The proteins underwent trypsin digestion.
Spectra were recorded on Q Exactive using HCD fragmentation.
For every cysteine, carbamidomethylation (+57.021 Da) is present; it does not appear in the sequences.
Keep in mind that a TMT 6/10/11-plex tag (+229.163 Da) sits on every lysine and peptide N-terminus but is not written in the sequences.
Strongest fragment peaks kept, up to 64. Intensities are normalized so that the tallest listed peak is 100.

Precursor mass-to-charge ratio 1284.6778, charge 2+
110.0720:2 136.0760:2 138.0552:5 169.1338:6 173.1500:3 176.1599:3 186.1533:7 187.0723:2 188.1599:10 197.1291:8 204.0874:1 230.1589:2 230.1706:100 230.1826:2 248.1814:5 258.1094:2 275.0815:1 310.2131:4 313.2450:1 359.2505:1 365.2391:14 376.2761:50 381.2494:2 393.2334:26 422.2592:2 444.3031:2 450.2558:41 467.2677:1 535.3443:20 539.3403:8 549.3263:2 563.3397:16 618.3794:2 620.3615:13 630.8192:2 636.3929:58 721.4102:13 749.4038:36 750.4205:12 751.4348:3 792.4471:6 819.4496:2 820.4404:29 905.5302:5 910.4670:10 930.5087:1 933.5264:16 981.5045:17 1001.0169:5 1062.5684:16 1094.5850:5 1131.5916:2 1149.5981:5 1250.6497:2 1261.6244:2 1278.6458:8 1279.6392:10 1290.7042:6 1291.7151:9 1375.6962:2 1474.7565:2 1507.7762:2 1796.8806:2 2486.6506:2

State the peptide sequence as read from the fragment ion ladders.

The 2+ precursor at m/z 1284.6778 corresponds to a neutral mass of 2567.341 Da.

For the y series, read from the C-terminus and start from water plus a proton (19.018):
y1 376.2761: +357.2583 = K(+229.16)
y2 539.3403: +163.0642 = Y
y3 636.3929: +97.0526 = P
y5 910.4670: +274.0741 = a mass that would fit C(+57.02) + N
y6 981.5045: +71.0375 = A
y7 1094.5850: +113.0805 = L/I
y9 1290.7042: +196.1192 = a mass that would fit P + V
Step from the final y ion to the whole peptide (MH+): 1277.64 = a gap (residues unknown)

The b ladder begins at 1.007 (a proton) and is read from the N-terminus:
b1 393.2334: +392.2261 = Y with the terminal +229.16
b2 450.2558: +57.0224 = G
b3 563.3397: +113.0839 = L/I
b4 620.3615: +57.0218 = G
b5 749.4038: +129.0423 = E
b6 820.4404: +71.0366 = A
b7 933.5264: +113.0860 = L/I
b8 1062.5684: +129.0420 = E
b9 1149.5981: +87.0297 = S
b10 1278.6458: +129.0477 = E
b11 1375.6962: +97.0504 = P
b12 1474.7565: +99.0603 = V

So far the sequence reads YGLGEALESEPVLA<gap 274.0741>PYK, with masses in place of the unread parts. Leu and Ile weigh the same, so both are written L.

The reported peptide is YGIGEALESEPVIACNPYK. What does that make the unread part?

The gap of 274.0741 is C(cam)N, calculated 274.074.
Whole peptide: calculated 2567.335 Da, measured 2567.341.

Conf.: 99%
Peak labels: 376.2761 (y1), 539.3403 (y2), 636.3929 (y3), 910.4670 (y5), 981.5045 (y6), 1094.5850 (y7), 1290.7042 (y9), 393.2334 (b1), 450.2558 (b2), 563.3397 (b3), 620.3615 (b4), 749.4038 (b5), 820.4404 (b6), 933.5264 (b7), 1062.5684 (b8), 1149.5981 (b9), 1278.6458 (b10), 1375.6962 (b11), 1474.7565 (b12), 359.2505 (y1-NH3), 618.3794 (y3-H2O), 1131.5916 (b9-H2O), 365.2391 (a1), 422.2592 (a2), 535.3443 (a3), 721.4102 (a5), 792.4471 (a6), 905.5302 (a7), 1250.6497 (a10), 169.1338 (internal-PV-CO), 187.0723 (internal-GE), 197.1291 (internal-PV), 258.1094 (internal-GEA), 275.0815 (internal-CN), 310.2131 (internal-PVI), 381.2494 (internal-PVIA), 136.0760 (imm(Y)), 230.1706 (intact tag), 1279.6392 (b10 isotope), 1291.7151 (y9 isotope)